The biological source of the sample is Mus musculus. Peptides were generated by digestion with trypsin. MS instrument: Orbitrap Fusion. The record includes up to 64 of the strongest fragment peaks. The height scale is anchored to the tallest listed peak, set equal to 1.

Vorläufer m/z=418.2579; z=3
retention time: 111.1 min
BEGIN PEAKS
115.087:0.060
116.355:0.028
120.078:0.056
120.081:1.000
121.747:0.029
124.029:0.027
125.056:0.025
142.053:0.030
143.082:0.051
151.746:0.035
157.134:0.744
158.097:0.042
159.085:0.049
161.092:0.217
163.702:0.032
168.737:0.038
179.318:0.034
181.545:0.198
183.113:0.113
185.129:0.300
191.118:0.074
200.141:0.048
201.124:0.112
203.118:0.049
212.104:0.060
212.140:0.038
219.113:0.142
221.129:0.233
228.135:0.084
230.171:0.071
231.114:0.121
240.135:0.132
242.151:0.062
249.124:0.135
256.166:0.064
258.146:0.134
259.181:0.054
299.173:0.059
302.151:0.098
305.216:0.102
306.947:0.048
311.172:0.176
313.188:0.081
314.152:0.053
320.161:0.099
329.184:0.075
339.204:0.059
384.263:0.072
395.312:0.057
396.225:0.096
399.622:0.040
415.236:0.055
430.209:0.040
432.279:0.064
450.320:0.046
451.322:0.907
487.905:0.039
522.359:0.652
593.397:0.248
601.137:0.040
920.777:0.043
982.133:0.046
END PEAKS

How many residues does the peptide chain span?
Its length is 10 residues.

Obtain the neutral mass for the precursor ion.
Multiplying (m/z − 1.00728) by 3 gives a neutral mass of 1251.752 Da.

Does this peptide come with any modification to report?
Yes (a TMTpro tag on K10).

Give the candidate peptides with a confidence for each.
{"ALAGVTFAAK(tmtpro)": "very high, 99%"}

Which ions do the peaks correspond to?
115.09,internal-AA-28
120.08,imm(F)
143.08,internal-AA
157.13,a2
183.11,internal-VT-18
185.13,b2
191.12,internal-FA-28
201.12,internal-VT
219.11,internal-FA
221.13,internal-TF-28
228.14,internal-AGV
231.11,internal-TF-18
240.14,internal-GVT-18
242.15,internal-LAG
249.12,internal-TF
256.17,b3
258.15,internal-GVT
302.15,internal-TFA-18
305.22,intact tag
313.19,b4
320.16,internal-TFA
329.18,internal-AGVT
451.32,y1
522.36,y2
593.40,y3

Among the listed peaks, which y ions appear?
y1, y2 and y3.

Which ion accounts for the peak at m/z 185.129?
m/z 185.129 represents b2, namely the first 2 residues (AL), charge 1+.